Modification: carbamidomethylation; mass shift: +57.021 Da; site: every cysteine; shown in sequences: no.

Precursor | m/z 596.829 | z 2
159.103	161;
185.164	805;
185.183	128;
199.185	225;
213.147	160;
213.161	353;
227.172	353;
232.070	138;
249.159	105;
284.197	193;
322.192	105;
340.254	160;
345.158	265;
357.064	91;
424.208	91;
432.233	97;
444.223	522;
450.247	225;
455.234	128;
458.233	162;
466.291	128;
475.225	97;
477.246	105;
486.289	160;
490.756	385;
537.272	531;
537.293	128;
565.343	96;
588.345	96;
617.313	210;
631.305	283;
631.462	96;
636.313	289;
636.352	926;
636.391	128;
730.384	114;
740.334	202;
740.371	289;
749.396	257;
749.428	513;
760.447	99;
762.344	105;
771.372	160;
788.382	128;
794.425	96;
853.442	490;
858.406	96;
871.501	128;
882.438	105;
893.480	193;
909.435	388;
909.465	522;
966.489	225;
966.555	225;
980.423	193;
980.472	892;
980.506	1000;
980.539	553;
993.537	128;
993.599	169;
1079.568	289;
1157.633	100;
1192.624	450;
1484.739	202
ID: LVACIVSQFR
Probability correct: 99%
Could also be: none
PTMs: only the fixed ones; Matched intensity: 42%; Bonds covered: 8 of 9; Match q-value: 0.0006; Neutral mass: 1191.643 Da; Order taken from the database: F9-R10
Peak annotations:
- y8, 980.506
- y5, 636.352
- a2, 185.164
- y4, 537.272
- y7, 909.465
- b4, 444.223
- y6, 749.428
- y8 2+, 490.756
- b2, 213.161
- y9, 1079.568
- int ACI, 345.158
- y3, 450.247
- b3, 284.197
- y7 2+, 455.234
- y2, 322.192
- y3-H2O, 432.233

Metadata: Sample source (organism): Opisthorchis viverrini. Sample conditions: material: extracellular vesicles pelleting at 15,000 g (microvesicles); extract: EV cargo (luminal) proteins. Protease for the digest: trypsin. Spectra were acquired on TripleTOF 6600.